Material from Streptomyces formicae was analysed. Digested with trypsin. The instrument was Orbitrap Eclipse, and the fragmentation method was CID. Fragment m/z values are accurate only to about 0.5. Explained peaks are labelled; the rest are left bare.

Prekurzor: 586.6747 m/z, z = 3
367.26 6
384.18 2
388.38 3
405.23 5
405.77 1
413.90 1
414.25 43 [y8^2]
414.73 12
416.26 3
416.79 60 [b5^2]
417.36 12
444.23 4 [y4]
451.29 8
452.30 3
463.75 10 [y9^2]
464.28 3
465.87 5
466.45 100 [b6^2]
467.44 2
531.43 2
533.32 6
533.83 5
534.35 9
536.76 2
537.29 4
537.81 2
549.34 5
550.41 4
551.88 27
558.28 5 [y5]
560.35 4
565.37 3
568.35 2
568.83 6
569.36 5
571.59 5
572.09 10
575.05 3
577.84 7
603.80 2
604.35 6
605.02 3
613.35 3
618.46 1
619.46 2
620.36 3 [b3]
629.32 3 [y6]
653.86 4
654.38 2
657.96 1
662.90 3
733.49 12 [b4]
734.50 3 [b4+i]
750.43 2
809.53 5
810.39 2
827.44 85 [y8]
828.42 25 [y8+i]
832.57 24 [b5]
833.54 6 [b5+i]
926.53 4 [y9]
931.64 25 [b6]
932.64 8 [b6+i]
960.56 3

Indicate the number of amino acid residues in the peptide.
14 residues in total.

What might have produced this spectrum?
[TMTpro]-TTLLVVPTANPDGR
Confidence: near certain

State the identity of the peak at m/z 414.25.
m/z 414.25 is identified as y8^2, representing the last 8 residues (PTANPDGR), charge 2+.